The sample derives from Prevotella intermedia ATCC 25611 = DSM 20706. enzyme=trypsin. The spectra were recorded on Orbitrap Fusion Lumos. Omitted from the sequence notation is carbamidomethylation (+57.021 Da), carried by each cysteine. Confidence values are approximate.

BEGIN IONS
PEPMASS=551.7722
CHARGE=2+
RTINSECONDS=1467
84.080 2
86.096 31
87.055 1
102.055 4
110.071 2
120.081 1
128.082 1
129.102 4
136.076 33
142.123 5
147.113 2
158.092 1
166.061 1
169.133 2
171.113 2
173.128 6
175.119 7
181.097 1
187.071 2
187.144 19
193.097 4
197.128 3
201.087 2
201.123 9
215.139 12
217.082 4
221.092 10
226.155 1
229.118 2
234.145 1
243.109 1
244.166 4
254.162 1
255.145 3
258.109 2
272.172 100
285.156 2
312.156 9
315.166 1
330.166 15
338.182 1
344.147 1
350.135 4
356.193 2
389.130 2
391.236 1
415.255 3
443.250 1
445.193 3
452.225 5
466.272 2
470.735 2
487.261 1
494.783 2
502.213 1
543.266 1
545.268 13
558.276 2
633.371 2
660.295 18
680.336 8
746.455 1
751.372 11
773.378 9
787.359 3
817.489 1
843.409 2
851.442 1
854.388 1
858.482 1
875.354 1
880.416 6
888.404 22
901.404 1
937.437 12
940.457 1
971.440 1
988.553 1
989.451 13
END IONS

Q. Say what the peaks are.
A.
imm(L/I) 86.10
y1-NH3 158.09
y1 175.12
a2 187.14
b2-H2O 197.13
internal DI-CO 201.12
b2 215.14
internal TD 217.08
internal DI 229.12
y2-H2O 254.16
y2-NH3 255.15
y2 272.17
b3-H2O 312.16
b3 330.17
internal DID 344.15
internal DGTD 389.13
a4 415.26
b4 443.25
internal TDID 445.19
y5 545.27
b5 558.28
y6 660.30
y7 773.38
y8 888.40
y9-H2O 971.44
y9 989.45

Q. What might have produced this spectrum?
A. ITDIDGTDPR
Probability: 99%
Other candidates: n/a

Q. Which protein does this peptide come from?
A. Outer membrane protein beta-barrel domain-containing protein (CTI16_10385, A0AAJ3V8Z7), residues 39 to 48; it is shared, with other genes numbering 4.

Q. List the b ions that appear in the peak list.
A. b2, b3, b4 and b5.